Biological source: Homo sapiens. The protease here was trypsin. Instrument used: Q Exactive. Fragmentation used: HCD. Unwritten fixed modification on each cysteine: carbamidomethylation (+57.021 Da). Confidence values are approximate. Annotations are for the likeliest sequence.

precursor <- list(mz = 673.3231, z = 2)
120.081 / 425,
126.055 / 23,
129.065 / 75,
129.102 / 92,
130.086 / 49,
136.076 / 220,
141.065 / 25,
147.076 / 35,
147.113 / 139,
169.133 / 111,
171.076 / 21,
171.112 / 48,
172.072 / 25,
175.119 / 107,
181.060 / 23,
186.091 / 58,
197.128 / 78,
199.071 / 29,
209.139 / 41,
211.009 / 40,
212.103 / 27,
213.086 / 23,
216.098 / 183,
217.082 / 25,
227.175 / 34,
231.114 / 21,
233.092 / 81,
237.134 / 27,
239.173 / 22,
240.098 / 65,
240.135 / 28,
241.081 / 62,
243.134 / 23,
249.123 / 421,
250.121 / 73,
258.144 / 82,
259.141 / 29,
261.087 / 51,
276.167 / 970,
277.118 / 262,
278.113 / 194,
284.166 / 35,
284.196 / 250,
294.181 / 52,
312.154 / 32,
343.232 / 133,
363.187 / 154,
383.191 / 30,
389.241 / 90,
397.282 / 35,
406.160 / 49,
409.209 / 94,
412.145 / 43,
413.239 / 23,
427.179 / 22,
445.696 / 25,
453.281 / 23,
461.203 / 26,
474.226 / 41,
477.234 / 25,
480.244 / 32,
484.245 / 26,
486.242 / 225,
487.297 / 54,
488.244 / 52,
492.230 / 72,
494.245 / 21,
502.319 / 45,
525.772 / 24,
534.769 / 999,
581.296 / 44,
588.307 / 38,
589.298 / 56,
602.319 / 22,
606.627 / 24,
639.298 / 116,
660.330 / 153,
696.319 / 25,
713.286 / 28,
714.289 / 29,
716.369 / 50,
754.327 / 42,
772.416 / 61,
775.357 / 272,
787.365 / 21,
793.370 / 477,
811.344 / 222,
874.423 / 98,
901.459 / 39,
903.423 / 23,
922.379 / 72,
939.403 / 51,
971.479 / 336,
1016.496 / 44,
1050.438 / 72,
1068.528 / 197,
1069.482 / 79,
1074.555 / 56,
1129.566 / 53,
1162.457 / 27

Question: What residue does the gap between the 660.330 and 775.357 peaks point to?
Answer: The gap comes to 115.027. The residue that fits is aspartate (D), residue mass 115.027.

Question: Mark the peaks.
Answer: [(136.076, "immonium Y"), (169.133, "PV-CO internal"), (175.119, "y(1)"), (197.128, "PV internal"), (199.071, "DT-H2O internal"), (212.103, "NP internal"), (213.086, "PD internal"), (217.082, "DT internal"), (250.121, "a(2)"), (259.141, "y(2)-NH3"), (261.087, "b(2)-NH3"), (276.167, "y(2)"), (278.113, "b(2)"), (294.181, "PPV internal"), (312.154, "PVD internal"), (383.191, "PVDA internal"), (409.209, "PPVD internal"), (477.234, "y(9)-H2O^2+"), (480.244, "PPVDA internal"), (486.242, "y(9)^2+"), (488.244, "y(4)"), (534.769, "y(10)^2+"), (581.296, "PPVDAT internal"), (589.298, "y(5)"), (660.330, "y(6)"), (775.357, "y(7)"), (874.423, "y(8)"), (971.479, "y(9)"), (1068.528, "y(10)")]

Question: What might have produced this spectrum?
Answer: YNPPVDATPDTR
Reliability: 99%
Likely also present: FEEQGDFESEK, charge 2, m/z 672.78; its peaks: y(1) 147.113, b(2) 277.118, y(3) 363.187, b(3) 406.160, y(4) 492.230, y(5) 639.298, y(6) 754.327, y(7) 811.344, y(8) 939.403